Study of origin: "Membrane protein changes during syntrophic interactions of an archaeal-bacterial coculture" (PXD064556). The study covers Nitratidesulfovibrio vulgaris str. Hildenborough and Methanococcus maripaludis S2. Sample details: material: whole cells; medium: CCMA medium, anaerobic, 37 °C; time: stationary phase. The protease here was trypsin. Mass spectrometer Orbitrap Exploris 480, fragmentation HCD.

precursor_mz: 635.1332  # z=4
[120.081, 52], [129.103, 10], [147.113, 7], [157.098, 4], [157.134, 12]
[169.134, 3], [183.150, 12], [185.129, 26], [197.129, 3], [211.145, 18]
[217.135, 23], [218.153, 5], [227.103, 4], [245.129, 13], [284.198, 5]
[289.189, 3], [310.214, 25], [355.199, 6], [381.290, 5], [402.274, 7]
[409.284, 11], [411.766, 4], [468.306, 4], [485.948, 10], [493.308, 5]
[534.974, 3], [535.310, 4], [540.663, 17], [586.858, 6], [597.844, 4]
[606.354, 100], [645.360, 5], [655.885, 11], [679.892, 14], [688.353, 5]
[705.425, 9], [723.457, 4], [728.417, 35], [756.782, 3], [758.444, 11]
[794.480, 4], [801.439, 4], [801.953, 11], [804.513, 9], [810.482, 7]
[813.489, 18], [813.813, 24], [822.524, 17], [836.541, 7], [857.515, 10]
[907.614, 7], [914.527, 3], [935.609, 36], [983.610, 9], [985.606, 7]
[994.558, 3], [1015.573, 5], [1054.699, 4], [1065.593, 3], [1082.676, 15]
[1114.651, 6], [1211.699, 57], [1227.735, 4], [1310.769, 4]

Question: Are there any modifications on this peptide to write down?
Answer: Nope.

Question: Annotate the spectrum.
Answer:
mz,ion
147.11,y1
218.15,y2
289.19,y3
402.27,y4
645.36,y6
758.44,y7
857.52,y8
985.61,y9
493.31,y9²⁺
1114.65,y10
1211.70,y11
606.35,y11²⁺
679.89,y12²⁺
728.42,y13²⁺
485.95,y13³⁺
801.95,y14²⁺
534.97,y14³⁺
756.78,y20³⁺
794.48,y21³⁺
813.49,y22³⁺
157.10,b2
822.52,b8
411.77,b8²⁺
935.61,b9
468.31,b9²⁺
1082.68,b10
597.84,y11-NH3²⁺
804.51,b8-H2O
129.10,a2
907.61,a9
157.13,internal-LA-CO
169.13,internal-PV-CO
185.13,internal-LA
197.13,internal-PV
217.14,internal-FP-CO
227.10,internal-PE
245.13,internal-FP
355.20,internal-PEK
120.08,immonium F
535.31,y14³⁺ 13C

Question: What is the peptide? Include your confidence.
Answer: VGLVRPVTLFPFPEKVLQDLAAK (almost certain)